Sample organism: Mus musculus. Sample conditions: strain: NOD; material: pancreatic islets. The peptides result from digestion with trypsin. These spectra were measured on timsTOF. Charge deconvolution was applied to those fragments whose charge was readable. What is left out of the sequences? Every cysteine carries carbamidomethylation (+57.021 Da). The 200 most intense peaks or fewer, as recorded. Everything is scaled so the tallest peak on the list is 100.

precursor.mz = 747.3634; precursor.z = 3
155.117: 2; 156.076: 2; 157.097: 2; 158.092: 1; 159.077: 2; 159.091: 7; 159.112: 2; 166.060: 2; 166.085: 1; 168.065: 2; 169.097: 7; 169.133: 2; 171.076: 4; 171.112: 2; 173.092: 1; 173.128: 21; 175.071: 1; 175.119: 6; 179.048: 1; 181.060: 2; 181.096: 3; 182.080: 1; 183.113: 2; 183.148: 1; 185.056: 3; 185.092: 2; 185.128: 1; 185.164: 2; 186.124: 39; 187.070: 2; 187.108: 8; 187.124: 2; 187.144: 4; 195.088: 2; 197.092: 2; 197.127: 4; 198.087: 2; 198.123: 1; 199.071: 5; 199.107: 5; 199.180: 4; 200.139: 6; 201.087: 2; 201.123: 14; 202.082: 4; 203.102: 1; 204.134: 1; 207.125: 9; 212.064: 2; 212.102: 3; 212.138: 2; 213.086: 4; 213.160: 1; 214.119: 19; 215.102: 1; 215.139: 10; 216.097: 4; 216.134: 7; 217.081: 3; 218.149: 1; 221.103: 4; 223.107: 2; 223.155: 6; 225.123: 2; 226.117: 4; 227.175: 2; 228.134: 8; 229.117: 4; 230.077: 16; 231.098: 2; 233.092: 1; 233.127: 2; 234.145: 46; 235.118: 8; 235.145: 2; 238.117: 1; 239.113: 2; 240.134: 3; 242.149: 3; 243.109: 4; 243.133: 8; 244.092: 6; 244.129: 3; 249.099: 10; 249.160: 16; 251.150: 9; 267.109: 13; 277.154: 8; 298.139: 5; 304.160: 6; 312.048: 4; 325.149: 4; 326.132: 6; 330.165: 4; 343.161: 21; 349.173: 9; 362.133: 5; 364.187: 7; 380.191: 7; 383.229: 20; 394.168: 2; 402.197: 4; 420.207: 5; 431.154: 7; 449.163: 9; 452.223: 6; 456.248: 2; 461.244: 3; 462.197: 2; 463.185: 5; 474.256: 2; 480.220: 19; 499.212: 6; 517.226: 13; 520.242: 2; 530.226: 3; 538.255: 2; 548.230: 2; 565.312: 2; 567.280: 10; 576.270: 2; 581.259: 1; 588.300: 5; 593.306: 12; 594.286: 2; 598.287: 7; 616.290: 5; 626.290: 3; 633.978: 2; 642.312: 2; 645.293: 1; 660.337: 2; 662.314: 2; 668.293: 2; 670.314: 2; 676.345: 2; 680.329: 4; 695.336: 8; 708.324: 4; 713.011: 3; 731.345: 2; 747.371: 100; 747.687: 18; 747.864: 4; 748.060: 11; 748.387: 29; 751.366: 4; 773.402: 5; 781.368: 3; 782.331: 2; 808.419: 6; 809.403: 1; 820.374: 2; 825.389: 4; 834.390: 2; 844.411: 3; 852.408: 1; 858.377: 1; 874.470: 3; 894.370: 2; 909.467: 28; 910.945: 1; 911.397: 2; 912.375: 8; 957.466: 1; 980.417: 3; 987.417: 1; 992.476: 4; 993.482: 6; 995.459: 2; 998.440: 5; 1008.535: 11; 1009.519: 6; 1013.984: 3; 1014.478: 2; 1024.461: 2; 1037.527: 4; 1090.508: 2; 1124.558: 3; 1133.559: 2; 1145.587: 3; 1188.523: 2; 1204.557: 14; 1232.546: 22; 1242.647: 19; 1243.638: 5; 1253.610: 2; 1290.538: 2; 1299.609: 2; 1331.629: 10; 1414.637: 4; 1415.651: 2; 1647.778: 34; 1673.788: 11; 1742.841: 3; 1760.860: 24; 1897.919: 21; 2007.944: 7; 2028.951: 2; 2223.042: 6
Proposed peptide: NVEHLSASCPHVTLQFADSK [99%]
Chemical formula: C96H150N28O32S | Precursor error: -0.4 ppm | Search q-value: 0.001 | From protein: Staphylococcal nuclease domain-containing protein 1 (Snd1, Q78PY7) | Protein positions: 829-848 | Organism: Mus musculus | Observed mass: 2239.068 Da | Specificity: one end was not made by the enzyme
Fragment annotation:
| m/z | ion |
|---|---|
| 234.145 | y_2 |
| 186.124 | a_2 |
| 1647.778 | y_15 |
| 909.467 | y_8 |
| 1760.860 | y_16 |
| 1232.546 | b_11 |
| 173.128 | internal LS-CO |
| 1897.919 | y_17 |
| 343.161 | b_3 |
| 480.220 | b_4 |
| 214.119 | b_2 |
| 1242.647 | y_11 |
| 201.123 | internal LS |
| 1204.557 | a_11 |
| 267.109 | internal EH |
| 593.306 | b_5 |
| 1008.535 | y_9 |
| 215.139 | internal TL |
| 567.280 | y_5 |
| 249.099 | internal EH-H2O |
| 207.125 | internal PH-CO |
| 251.150 | internal HL |
| 349.173 | y_3 |
| 235.118 | internal PH |
| 695.336 | y_6 |
| 380.191 | internal EHL |
| 216.134 | y_2-H2O |
| 808.419 | y_7 |
| 326.132 | b_3-NH3 |
| 223.155 | internal HL-CO |
| 452.223 | a_4 |
| 420.207 | y_4 |
| 998.440 | b_9 |
| 197.127 | internal TL-H2O |
| 708.324 | b_13-NH3²⁺ |
| 402.197 | y_4-H2O |
| 325.149 | b_3-H2O |
| 229.117 | internal VE |
| 187.144 | internal TL-CO |
| 751.366 | b_7 |
| 1145.587 | y_10 |
| 242.149 | internal LQ |
| 980.417 | b_9-H2O |
| 1013.984 | y_18²⁺ |
| 1742.841 | y_16-H2O |
| 565.312 | a_5 |
| 159.077 | internal SA |
| 187.070 | internal AD |
| 462.197 | internal QFAD |
| 239.113 | internal EH-CO |
| 183.113 | internal LS-H2O |
| 197.092 | b_2-NH3 |
| 995.459 | b_18-NH3²⁺ |
| 1014.478 | y_18²⁺+i |
| 166.085 | y_3-H2O²⁺ |
| 910.945 | b_16²⁺ |